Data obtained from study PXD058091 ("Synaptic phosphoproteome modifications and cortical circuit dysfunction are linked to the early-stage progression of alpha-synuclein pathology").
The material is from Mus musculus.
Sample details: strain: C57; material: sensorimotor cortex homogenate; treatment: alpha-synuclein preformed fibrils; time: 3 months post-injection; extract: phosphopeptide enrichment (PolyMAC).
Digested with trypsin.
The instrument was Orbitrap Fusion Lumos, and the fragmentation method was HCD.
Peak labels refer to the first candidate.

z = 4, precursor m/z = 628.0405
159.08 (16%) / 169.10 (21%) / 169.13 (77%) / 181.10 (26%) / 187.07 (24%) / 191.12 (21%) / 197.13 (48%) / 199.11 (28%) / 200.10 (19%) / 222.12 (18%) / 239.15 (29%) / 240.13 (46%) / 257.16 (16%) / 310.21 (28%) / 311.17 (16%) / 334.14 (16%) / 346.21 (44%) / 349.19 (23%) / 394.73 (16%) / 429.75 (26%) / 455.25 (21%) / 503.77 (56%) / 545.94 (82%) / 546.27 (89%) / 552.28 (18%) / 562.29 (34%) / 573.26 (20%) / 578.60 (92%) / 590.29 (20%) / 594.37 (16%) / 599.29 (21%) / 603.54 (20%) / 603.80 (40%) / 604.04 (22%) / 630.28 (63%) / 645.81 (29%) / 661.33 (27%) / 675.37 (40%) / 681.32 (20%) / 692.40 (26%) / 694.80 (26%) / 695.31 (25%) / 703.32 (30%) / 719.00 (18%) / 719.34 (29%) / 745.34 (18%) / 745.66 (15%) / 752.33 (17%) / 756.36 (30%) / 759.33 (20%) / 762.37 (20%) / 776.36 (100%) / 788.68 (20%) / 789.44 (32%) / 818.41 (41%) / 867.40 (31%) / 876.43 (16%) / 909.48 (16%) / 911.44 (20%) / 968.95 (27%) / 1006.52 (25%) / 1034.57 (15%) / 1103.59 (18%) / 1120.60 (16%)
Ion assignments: 346.21 [y3 +AQK]; 562.29 [y5 +TD]; 675.37 [y6 +L]; 909.48 [y8 +PH]; 455.25 [y8²⁺]; 503.77 [y9²⁺ +P]; 867.40 [y14²⁺]; 578.60 [y14³⁺]; 257.16 [b2 +KQ]; 590.29 [b5 +AFD]; 661.33 [b6 +A]; 776.36 [b7 +D]; 745.66 [b19³⁺]; 818.41 [y14-H3PO4²⁺]; 911.44 [y16-H3PO4²⁺]; 968.95 [y17-H3PO4²⁺]; 239.15 [b2-H2O]; 240.13 [b2-NH3]; 311.17 [b3-NH3]; 573.26 [b5-NH3]; 759.33 [b7-NH3]; 703.32 [b12-H3PO4²⁺]; 603.54 [precursor-H3PO4⁴⁺]; 159.08 [int. DA-CO]; 187.07 [int. DA]; 200.10 [int. QA]; 334.14 [int. AFD]; 603.80 [precursor-H3PO4⁴⁺ 13C]; 604.04 [precursor-H3PO4⁴⁺ 13C2]
Top candidate: KQAFDADPC(+57.02)RFS(+79.97)PPHLTDAQK
Probability: 0.99
PTMs: carbamidomethylation on C9 and phosphorylation on S12
Elemental formula: C106H162N31O36PS
Calculated monoisotopic mass: 2508.1257 Da
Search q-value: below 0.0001
Order taken from the database: K1-Q2, A3-D5, P8-S12, P14-H15, T17-D18, Q20-K21